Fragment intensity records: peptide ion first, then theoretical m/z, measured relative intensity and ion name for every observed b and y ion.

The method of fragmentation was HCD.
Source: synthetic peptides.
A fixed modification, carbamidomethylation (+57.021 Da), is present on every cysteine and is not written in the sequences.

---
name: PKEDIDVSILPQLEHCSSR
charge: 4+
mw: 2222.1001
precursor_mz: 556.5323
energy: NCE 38
data:
  557.26: 100  # y9++
  888.40: 31  # y7
  646.27: 21  # y5
  775.32: 20  # y6
  1113.51: 18  # y9
  613.80: 18  # y10++
  698.34: 14  # b6
  509.21: 14  # y4
  884.44: 11  # b8
  470.22: 11  # b4
  371.84: 10  # y9+++
  508.73: 8  # y8++
  1016.46: 8  # y8
  226.15: 8  # b2
  175.12: 6  # y1
  349.67: 6  # b6++
  797.40: 6  # b7
  583.31: 6  # b5
  444.70: 5  # y7++
  349.18: 5  # y3
  323.64: 4  # y5++
  997.52: 4  # b9
  670.34: 4  # y11++
  355.20: 3  # b3
  442.72: 2  # b8++
  399.21: 2  # b7++
  262.15: 2  # y2
  1226.59: 1  # y10
  235.62: 1  # b4++

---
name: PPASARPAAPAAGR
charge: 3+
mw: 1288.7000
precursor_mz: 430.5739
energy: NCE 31
data:
  596.83: 100  # y13++
  548.30: 34  # y12++
  512.79: 17  # y11++
  710.39: 7  # y8
  471.27: 4  # y5
  236.14: 2  # y5++
  175.12: 2  # y1
  469.27: 2  # y10++
  374.21: 1  # y4
  410.23: 1  # b9++
  290.66: 1  # b6++
  303.18: 1  # y3
  195.11: 1  # b2
  542.30: 1  # y6
  355.70: 1  # y8++
  494.27: 1  # b11++
  613.34: 1  # y7
  433.75: 1  # y9++
  232.14: 1  # y2
  266.15: 1  # b3
  529.79: 1  # b12++

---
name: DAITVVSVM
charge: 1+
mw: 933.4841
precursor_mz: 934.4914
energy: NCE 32
data:
  401.20: 100  # b4
  300.16: 70  # b3
  500.27: 54  # b5
  249.13: 16  # y2
  187.07: 14  # b2